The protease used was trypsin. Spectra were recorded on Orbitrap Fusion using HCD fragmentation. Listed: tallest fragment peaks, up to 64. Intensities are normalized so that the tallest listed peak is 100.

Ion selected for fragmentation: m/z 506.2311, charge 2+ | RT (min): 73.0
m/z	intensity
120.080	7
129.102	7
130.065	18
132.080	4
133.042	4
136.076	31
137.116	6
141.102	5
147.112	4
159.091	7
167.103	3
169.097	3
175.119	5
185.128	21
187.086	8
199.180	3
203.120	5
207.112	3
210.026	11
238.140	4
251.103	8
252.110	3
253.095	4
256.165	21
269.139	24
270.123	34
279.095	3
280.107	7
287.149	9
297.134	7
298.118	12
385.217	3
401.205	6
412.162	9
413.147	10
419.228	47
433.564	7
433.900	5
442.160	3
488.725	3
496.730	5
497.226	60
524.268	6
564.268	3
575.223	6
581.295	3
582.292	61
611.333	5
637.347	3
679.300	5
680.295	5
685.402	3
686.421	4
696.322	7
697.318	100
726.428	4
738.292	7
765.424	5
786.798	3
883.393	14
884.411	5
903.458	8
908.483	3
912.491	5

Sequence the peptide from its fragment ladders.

For precursor m/z 506.2311 and charge 2+: neutral mass 1010.448 Da.

We read the y series from the C-terminus, starting from water plus a proton (19.018):
y1 185.128: +166.110 = R(+10.01)
y2 256.165: +71.037 = A
y3 419.228: +163.063 = Y
y4 582.292: +163.064 = Y
y5 697.318: +115.026 = D
y6 883.393: +186.075 = W
Delta mass, final y ion to intact peptide (MH+): 128.06 = Q

Assigned peptide QWDYYAR(+10), theoretical mass 1010.449 Da.

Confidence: 99%
What each peak is:
185.128	y1
256.165	y2
419.228	y3
582.292	y4
697.318	y5
883.393	y6
680.295	y5-NH3
297.134	b2-H2O
298.118	b2-NH3
412.162	b3-H2O
413.147	b3-NH3
575.223	b4-H2O
738.292	b5-H2O
287.149	a2
497.226	precursor-H2O(2+)
251.103	int(DY-CO)
279.095	int(DY)
442.160	int(DYY)
136.076	immonium Y
159.091	immonium W